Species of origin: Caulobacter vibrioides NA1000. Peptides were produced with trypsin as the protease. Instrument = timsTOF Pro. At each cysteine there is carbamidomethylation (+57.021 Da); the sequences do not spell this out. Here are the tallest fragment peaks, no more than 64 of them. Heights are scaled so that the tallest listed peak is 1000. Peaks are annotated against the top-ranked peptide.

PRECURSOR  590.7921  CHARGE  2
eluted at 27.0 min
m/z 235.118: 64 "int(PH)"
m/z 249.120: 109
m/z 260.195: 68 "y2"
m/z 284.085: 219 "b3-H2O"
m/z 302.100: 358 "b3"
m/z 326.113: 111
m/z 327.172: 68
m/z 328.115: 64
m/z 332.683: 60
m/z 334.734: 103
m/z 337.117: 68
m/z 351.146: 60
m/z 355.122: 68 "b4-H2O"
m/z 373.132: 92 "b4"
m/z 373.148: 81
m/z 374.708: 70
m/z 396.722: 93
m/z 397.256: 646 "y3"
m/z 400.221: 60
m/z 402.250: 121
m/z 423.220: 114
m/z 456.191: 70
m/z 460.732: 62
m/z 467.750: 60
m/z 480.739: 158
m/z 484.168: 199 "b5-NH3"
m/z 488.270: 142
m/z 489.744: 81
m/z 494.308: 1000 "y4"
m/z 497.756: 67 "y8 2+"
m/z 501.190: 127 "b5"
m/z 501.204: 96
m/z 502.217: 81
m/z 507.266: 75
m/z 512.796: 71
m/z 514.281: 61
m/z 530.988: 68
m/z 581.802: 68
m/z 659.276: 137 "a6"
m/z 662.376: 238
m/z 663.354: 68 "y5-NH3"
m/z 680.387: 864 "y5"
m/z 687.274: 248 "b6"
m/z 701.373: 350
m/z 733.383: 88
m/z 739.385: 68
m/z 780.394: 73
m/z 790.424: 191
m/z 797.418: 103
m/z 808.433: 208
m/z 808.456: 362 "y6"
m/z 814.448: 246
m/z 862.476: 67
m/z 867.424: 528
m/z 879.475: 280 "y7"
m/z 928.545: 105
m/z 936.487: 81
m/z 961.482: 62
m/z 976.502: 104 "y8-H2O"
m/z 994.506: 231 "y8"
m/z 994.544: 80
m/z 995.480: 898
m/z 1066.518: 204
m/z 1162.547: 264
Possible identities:
1. GEDAQWPHLK (very strong, 99%)
PTMs: none
Molecular formula: C53H77N15O16
Calculated mass: 1179.5673 Da
Precursor error: +2.0 ppm
Share of listed intensity explained: 46%
From protein: Mitochondrial-type Fe-S cluster assembly protein NFU (CCNA_00060, A0A0H3C5V1)
Location: 66-75
Neutral mass: 1179.570 Da
Stretches of unproven order: G1-E2, L9-K10